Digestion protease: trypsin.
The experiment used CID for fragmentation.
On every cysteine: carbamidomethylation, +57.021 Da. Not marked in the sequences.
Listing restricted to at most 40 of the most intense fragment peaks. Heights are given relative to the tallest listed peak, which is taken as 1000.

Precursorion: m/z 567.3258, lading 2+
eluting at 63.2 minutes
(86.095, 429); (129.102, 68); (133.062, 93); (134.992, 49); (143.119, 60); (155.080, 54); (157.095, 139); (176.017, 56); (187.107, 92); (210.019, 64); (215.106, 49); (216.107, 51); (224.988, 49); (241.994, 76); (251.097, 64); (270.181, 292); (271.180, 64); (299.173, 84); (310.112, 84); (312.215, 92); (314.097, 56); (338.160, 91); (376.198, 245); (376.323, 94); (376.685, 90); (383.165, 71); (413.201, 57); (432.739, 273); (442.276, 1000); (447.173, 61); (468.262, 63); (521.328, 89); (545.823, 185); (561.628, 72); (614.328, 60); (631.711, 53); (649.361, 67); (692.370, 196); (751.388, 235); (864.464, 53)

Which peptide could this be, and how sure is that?
#1 [Carbamyl]-LIIHGDPGIR (confidence 85%)
#2 anything else (confidence 15%)

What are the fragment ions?
imm. L/I: 86.10
a1: 129.10
int PG: 155.08
b1: 157.10
b2: 270.18
y2-NH3: 271.18
int HGD: 310.11
y7²⁺: 376.20
y8²⁺: 432.74
y4: 442.28
y6: 614.33
b6: 692.37
y7: 751.39
y8: 864.46

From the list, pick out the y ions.
y4, y6, y7 and y8.